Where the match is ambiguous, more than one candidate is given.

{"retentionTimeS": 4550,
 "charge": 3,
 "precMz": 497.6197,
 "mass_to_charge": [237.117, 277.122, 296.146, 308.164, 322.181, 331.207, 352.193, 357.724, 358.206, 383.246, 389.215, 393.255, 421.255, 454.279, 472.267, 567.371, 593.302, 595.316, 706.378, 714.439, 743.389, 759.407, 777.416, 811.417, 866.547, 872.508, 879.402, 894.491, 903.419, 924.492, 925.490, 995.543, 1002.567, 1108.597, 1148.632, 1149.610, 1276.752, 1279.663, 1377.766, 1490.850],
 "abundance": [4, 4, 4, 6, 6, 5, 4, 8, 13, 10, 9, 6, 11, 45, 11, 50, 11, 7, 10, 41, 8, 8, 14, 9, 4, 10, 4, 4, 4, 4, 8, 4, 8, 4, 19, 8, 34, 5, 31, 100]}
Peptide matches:
  ITKFESAFLAHVK 99%
Modified residues: none; Calculated mass: 1489.8293 Da; Precursor mass error: +5.3 ppm; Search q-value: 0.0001; Order not fixed by the main ion series: T2-K3, F4-E5, H11-K13
Marked peaks: 1490.85 is prec, 567.37 is y5, 454.28 is y4, 714.44 is y6, 1377.77 is y12, 1148.63 is y10, 777.42 is b7, 706.38 is b6, 872.51 is y8, 383.25 is y3, 389.22 is b7^2, 357.72 is y6^2, 759.41 is b7-H2O, 277.12 is internal FE, 924.49 is b8, 1108.60 is b10

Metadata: The sample originates from Xenopus laevis. Formaldehyde cross-linked nuclei, sonication, immunoprecipitation with anti-Plk1 or pre-immune serum on protein A Sepharose, short SDS-PAGE, in-gel trypsin digestion; nanoRSLC C18 75 cm, 180 min gradient, TripleTOF 4600, DDA top 20 CID. Digested with trypsin. Instrument for these spectra: TripleTOF 4600.